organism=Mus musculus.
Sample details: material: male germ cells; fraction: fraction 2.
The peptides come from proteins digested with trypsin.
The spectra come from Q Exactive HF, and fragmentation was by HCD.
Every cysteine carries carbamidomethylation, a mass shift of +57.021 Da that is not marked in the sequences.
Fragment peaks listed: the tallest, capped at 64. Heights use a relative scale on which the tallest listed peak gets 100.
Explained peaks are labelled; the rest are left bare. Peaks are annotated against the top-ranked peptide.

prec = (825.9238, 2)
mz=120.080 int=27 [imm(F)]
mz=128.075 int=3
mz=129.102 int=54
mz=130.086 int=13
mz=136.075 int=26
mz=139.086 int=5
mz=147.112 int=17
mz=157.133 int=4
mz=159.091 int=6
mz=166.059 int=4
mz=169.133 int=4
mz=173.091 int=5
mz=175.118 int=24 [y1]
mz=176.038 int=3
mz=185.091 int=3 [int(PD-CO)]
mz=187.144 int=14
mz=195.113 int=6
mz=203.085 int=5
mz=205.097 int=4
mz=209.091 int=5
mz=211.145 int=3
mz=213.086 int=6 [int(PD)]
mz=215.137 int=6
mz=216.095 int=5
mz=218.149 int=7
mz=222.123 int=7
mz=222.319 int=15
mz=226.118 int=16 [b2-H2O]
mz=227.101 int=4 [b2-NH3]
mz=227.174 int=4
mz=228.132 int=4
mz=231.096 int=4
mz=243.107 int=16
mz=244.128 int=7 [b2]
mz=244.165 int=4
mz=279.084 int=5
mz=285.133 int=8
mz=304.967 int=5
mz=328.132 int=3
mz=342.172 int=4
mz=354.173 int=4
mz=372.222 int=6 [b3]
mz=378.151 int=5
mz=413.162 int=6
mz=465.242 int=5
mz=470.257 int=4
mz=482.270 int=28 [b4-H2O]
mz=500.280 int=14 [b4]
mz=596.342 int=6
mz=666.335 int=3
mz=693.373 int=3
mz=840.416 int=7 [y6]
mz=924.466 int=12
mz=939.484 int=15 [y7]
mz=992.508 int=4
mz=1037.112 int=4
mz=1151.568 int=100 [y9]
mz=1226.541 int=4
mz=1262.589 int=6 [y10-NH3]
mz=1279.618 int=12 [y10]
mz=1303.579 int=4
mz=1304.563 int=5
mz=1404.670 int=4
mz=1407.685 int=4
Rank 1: KDKQPDVFEFLER
Certainty: secure
Mods: none
Explained intensity: 44%
Bond coverage: 6 of 12
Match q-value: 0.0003
Organism: Mus musculus
Precursor neutral mass: 1649.833 Da
Stretches of unproven order: K1-D2, P5-D6, F8-E12